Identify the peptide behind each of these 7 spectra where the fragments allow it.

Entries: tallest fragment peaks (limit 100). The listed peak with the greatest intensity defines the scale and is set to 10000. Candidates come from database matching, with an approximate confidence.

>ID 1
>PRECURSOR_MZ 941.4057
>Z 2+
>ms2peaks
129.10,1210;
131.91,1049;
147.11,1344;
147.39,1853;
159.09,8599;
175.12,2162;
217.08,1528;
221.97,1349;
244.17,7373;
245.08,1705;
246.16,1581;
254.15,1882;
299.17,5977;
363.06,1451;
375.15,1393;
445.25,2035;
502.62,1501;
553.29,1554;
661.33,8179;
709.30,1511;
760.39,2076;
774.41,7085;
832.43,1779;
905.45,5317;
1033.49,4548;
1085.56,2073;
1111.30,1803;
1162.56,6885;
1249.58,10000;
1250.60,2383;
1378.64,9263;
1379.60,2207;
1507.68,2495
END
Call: GMWEESEQMLSEAQAR
Conf.: 0.99
Also possible: none
Elemental formula: C77H120N22O29S2; Mass error: -3.4 ppm; Neutral mass: 1880.797 Da
Interpreted peaks:
ion	m/z
y11	1249.58
y12	1378.64
imm W	159.09
y6	661.33
y7	774.41
y10	1162.56
y8	905.45
y9	1033.49
y13	1507.68
y1	175.12
y4	445.25
y2	246.16
int. ES	217.08
b3	375.15

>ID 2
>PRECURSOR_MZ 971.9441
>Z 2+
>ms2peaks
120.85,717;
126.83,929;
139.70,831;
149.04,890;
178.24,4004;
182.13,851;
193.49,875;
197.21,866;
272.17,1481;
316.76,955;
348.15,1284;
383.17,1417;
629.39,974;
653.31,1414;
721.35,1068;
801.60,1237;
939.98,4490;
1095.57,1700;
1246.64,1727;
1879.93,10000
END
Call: ASGDQSSNTSELLSFM(ox)PR
Conf.: 0.60
Also possible: none
Neutral mass: 1941.874 Da
Interpreted peaks:
ion	m/z
y11-CH4SO	1246.64
y9	1095.57
y2	272.17
y5	653.31

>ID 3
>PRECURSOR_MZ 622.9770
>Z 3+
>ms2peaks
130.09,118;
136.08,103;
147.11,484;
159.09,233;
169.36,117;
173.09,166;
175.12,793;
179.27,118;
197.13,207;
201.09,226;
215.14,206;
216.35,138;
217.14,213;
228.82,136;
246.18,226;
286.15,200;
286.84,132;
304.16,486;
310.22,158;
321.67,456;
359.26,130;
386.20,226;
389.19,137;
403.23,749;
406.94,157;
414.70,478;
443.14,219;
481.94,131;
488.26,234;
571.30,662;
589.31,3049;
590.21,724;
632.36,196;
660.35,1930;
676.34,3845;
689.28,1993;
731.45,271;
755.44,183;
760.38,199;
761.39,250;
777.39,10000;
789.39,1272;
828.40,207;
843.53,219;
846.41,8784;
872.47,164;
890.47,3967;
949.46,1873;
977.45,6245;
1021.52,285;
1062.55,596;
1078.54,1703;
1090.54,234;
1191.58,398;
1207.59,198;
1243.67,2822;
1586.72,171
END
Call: RYPATAEGMITSWVER
Conf.: 0.99
Also possible: none
Elemental formula: C82H127N23O25S; Mass error: -0.1 ppm; Neutral mass: 1865.909 Da
Interpreted peaks:
ion	m/z
y6	777.39
b8	846.41
b9	977.45
y7	890.47
y5	676.34
b5	589.31
b6	660.35
a9	949.46
y9	1078.54
b7	789.39
y1	175.12
y3	403.23
b5-H2O	571.30
a10	1062.55
y2	304.16
b8-H2O++	414.70
b6-H2O++	321.67
b11	1191.58
y8	1021.52
b4	488.26
b10	1090.54
imm W	159.09
int. AE	201.09
int. IT-H2O	197.13
b8-H2O	828.40
int. IT	215.14
y2-H2O	286.15
y10	1207.59
a6	632.36
int. AT	173.09
y7-H2O	872.47
y6++	389.19
imm Y	136.08

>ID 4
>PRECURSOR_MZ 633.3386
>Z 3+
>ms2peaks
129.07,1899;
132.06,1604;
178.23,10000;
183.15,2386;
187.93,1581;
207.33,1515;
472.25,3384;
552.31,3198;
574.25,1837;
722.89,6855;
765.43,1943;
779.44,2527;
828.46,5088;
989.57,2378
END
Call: AGDPLDELVQFLKPEAR
Conf.: 0.90
Also possible: none
Elemental formula: C85H136N22O27; Mass error: -0.3 ppm; Neutral mass: 1896.994 Da
Interpreted peaks:
ion	m/z
y12++	722.89
y4	472.25
y14+++	552.31
y13++	779.44
b2	129.07

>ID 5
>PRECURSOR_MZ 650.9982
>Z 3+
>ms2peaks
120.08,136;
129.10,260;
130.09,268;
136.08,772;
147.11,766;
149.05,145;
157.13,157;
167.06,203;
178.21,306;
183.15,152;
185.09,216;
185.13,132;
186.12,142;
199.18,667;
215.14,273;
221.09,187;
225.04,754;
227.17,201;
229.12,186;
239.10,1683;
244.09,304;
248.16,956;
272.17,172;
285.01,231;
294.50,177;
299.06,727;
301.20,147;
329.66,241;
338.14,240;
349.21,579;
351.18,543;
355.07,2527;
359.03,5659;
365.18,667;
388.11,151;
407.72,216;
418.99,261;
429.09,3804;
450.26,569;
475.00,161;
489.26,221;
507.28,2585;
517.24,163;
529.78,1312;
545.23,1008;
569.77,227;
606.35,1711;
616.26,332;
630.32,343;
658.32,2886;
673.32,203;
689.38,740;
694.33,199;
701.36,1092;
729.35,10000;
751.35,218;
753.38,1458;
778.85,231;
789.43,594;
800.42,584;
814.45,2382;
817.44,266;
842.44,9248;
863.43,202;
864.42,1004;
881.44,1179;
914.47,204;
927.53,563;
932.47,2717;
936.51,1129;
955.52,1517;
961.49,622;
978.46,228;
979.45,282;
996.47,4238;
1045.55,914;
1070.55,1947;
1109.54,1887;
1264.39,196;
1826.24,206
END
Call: DRDGTIALLDQM(ox)VGTTTK
Conf.: 0.99
Also possible: none
Elemental formula: C80H139N23O31S; Mass error: -0.0 ppm; Neutral mass: 1949.973 Da
Interpreted peaks:
ion	m/z
b7	729.35
b8	842.44
y9	996.47
b6	658.32
y9-CH4SO	932.47
y5	507.28
b10	1070.55
y10	1109.54
y6	606.35
b9	955.52
y7	753.38
y8	881.44
a7	701.36
b5	545.23
y8-NH3	864.42
y2	248.16
y10-CH4SO	1045.55
y1	147.11
y7-CH4SO	689.38
int. LL-CO	199.18
b7++	365.18
y3	349.21
y4	450.26
a9	927.53
a6	630.32
int. DQ	244.09
y9-NH3	979.45
int. TI	215.14
y1-NH3	130.09
y8-CH4SO	817.44
y1-H2O	129.10
b6++	329.66
y9-H2O	978.46
y5-H2O	489.26
b12++	673.32
y8-H2O	863.43
int. LL	227.17
int. LD	229.12
int. IA-CO	157.13
int. IA	185.13

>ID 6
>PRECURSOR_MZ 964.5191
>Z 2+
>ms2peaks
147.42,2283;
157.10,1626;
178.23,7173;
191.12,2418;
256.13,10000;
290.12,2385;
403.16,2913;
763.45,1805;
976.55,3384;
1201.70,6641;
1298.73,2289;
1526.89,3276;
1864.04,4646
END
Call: (ac)-AAAM(ox)PINPKPFLNSLTGK
Conf.: 0.60
Also possible: none
Neutral mass: 1927.024 Da
Interpreted peaks:
ion	m/z
b3	256.13
y11	1201.70
y9	976.55
b4	403.16
int. AAM(ox)	290.12
y12-NH3	1298.73
y14++	763.45
a2	157.10

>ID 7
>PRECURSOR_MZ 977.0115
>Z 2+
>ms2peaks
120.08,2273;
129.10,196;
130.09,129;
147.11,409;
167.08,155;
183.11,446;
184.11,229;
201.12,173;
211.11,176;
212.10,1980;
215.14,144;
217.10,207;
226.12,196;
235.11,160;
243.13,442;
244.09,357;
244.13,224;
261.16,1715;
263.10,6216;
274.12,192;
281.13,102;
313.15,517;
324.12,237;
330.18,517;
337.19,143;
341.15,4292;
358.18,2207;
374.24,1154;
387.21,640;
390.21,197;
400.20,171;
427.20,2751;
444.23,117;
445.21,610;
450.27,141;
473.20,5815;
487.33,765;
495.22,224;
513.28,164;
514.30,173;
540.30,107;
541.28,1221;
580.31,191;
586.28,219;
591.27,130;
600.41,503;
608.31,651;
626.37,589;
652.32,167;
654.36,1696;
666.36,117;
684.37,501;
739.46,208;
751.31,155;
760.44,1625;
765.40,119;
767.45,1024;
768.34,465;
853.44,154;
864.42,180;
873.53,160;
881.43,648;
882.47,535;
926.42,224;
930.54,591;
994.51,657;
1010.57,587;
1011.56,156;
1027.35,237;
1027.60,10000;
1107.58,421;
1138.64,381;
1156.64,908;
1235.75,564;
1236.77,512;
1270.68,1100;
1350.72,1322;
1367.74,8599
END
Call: (pyro)-QVFDLPNEPGLC(cam)LLLNK
Conf.: 0.99
Also possible: none
Elemental formula: C89H141N21O26S; Mass error: +0.4 ppm; Neutral mass: 1952.008 Da
Interpreted peaks:
ion	m/z
y9	1027.60
y12	1367.74
int. FD	263.10
b4	473.20
b3-NH3	341.15
imm F	120.08
b3	358.18
int. PN	212.10
y2	261.16
int. PGLC(cam)LL	654.36
y6	760.44
y12-NH3	1350.72
int. PGLC(cam)L	541.28
y3	374.24
y11	1270.68
y10	1156.64
y4	487.33
int. PNEPGL	608.31
int. LC(cam)L	387.21
a4	445.21
y8	930.54
y9-NH3	1010.57
a3	330.18
y5	600.41
y12++	684.37
a2	183.11
y1	147.11
y10-H2O	1138.64
int. NE	244.09
int. PN-CO	184.11
int. PNEPG	495.22
b8	926.42
y2-NH3	244.13
b5	586.28
y1-H2O	129.10
int. LC(cam)	274.12
b2	211.11
y9++	514.30
int. FD-CO	235.11
y7	873.53
y1-NH3	130.09
int. GLC(cam)L	444.23

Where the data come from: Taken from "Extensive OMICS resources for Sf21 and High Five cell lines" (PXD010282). Species listed for the study: Spodoptera frugiperda and Trichoplusia ni. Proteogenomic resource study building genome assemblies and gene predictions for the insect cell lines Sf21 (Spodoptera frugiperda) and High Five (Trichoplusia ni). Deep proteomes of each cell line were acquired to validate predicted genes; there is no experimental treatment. Digestion enzyme: trypsin. These are deconvoluted peaks, so an ion of higher charge, the precursor included, can appear at its 1+ m/z.